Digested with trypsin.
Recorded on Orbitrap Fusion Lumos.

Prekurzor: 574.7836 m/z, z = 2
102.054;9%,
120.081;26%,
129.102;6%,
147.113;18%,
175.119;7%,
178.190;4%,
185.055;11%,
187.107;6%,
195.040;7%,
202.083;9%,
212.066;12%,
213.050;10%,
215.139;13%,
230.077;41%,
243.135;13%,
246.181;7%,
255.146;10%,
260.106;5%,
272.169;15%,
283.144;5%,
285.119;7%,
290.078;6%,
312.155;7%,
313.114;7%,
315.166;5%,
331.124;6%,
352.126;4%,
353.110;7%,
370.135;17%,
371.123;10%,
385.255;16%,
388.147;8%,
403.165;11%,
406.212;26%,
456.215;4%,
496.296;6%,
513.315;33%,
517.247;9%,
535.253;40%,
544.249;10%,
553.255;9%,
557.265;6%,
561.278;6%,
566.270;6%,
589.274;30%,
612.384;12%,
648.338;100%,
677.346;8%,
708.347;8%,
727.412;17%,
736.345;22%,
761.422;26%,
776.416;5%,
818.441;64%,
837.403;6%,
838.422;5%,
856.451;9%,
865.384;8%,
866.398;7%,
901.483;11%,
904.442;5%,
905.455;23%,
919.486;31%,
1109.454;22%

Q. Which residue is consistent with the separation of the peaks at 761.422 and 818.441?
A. The distance between the peaks is 57.019, which fits the residue mass of glycine (G), 57.021.

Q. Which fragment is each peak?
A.
147.113 y1
246.181 y2
406.212 y3
535.253 y4
648.338 y5
761.422 y6
818.441 y7
919.486 y8
230.077 b2
331.124 b3
388.147 b4
129.102 y1-18
517.247 y4-18
901.483 y8-18
212.066 b2-18
213.050 b2-17
313.114 b3-18
370.135 b4-18
371.123 b4-17
202.083 a2
566.270 p-17^2
215.139 internal LE-28
243.135 internal LE
260.106 internal C[Carbamidomethyl]V
290.078 internal EC[Carbamidomethyl]
403.165 internal LEC[Carbamidomethyl]
102.054 immonium E

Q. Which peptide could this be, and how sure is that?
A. DNTGILEC[Carbamidomethyl]VK - high

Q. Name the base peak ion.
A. The ion at m/z 648.338 is y5, corresponding to the last 5 residues (LECVK), charge 1+.